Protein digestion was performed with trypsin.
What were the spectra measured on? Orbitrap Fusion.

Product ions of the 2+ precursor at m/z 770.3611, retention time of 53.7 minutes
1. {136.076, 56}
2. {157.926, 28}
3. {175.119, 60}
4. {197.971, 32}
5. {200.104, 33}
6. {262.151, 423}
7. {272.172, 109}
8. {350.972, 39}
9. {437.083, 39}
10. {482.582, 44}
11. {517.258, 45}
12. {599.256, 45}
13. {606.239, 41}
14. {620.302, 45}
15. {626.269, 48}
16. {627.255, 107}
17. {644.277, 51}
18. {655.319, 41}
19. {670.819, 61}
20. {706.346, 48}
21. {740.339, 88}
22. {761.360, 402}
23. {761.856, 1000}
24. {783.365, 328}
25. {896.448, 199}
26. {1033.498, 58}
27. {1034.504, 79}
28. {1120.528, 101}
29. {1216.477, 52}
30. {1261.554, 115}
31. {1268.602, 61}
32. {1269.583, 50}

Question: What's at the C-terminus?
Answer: The residue is arginine (R).

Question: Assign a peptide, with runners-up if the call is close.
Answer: QAGYSHIYTAADSR
Estimated probability: 99%

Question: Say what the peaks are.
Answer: 136.076 -> imm Y, 175.119 -> y1, 200.104 -> b2, 262.151 -> y2, 517.258 -> y9^2+, 620.302 -> y6, 626.269 -> b6-H2O, 627.255 -> b6-NH3, 644.277 -> b6, 670.819 -> y12^2+, 740.339 -> b7-NH3, 761.360 -> p-H2O^2+, 761.856 -> p-NH3^2+, 783.365 -> y7, 896.448 -> y8, 1033.498 -> y9, 1120.528 -> y10, 1261.554 -> b12-NH3

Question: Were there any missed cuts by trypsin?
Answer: None present.

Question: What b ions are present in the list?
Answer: b2 and b6.

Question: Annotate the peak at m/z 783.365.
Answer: The peak at m/z 783.365 is the ion y7, which here means the last 7 residues (YTAADSR), charge 1+.

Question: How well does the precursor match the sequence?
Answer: The expected m/z is 770.3630, making the error -2.4 ppm.